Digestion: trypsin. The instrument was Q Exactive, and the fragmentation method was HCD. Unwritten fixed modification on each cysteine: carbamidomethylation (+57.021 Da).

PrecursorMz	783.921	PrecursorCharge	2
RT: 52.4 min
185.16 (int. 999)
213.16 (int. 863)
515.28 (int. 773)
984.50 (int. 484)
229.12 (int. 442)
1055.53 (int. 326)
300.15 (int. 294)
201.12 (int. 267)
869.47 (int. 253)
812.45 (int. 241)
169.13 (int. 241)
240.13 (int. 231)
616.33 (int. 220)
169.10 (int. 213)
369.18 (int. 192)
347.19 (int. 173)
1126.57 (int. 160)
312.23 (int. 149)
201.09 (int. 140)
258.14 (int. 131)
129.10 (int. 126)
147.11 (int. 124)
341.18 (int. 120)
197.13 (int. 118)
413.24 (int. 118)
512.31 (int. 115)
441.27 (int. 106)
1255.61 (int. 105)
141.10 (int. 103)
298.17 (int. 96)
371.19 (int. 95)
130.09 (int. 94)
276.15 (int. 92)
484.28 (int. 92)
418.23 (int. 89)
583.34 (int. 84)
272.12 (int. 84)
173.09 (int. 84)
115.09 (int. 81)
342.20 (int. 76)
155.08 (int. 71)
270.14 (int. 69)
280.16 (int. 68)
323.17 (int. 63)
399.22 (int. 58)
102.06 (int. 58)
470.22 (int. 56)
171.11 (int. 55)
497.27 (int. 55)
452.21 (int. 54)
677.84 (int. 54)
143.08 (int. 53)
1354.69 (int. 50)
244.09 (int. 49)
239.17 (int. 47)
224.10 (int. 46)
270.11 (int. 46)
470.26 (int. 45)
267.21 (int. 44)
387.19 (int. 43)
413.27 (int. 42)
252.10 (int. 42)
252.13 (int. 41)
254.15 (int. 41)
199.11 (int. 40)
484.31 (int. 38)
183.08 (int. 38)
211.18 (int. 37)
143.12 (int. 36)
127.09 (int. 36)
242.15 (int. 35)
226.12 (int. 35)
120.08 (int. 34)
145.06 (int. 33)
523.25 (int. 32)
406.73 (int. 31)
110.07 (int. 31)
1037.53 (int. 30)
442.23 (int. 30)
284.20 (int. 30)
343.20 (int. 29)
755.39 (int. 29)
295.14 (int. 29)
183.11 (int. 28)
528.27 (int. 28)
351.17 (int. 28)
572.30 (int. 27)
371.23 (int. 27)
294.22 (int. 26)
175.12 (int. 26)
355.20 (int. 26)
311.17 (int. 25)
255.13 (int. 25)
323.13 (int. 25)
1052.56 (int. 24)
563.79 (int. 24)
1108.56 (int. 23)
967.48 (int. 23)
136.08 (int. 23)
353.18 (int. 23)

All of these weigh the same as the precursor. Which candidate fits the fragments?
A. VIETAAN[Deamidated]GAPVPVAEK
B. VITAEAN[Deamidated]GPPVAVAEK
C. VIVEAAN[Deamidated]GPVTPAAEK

(C)
Match counts for b and y ions: 7 for A, 6 for B and 24 for C.

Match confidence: very strong, 99%
Ion assignments: {"102.06": "imm. E", "115.09": "AA-28 internal", "127.09": "GP-28 internal", "129.10": "y1-18", "130.09": "y1-17", "141.10": "PA-28 internal", "143.08": "AA internal", "147.11": "y1", "155.08": "GP internal", "169.10": "PA internal", "169.13": "PV-28 internal", "171.11": "TP-28 internal", "173.09": "EA-28 internal", "183.08": "EA-18 internal", "183.11": "VT-18 internal", "185.16": "a2", "197.13": "PV internal", "199.11": "TP internal", "201.09": "EA internal", "201.12": "VT internal", "213.16": "b2", "229.12": "VE internal", "240.13": "PAA internal", "244.09": "AN[Deamidated]G internal", "252.13": "TPA-18 internal", "254.15": "GPV internal", "258.14": "y2-18", "270.11": "N[Deamidated]GP internal", "270.14": "TPA internal", "272.12": "EAA internal", "276.15": "y2", "280.16": "PVT-18 internal", "294.22": "b3-18", "298.17": "PVT internal", "300.15": "VEA internal", "312.23": "b3", "341.18": "TPAA internal", "342.20": "IVE internal", "347.19": "y3", "355.20": "GPVT internal", "369.18": "N[Deamidated]GPV internal", "371.19": "VEAA internal", "406.73": "y8^2+", "413.24": "IVEA internal", "413.27": "a4", "418.23": "y4", "441.27": "b4", "484.31": "a5", "497.27": "y5-18", "512.31": "b5", "515.28": "y5", "528.27": "y11^2+", "563.79": "y12^2+", "583.34": "b6", "616.33": "y6", "677.84": "y14^2+", "755.39": "b8", "812.45": "y8", "869.47": "y9", "967.48": "y10-17", "984.50": "y10", "1037.53": "y11-18", "1052.56": "b11", "1055.53": "y11", "1108.56": "y12-18", "1126.57": "y12", "1255.61": "y13", "1354.69": "y14"}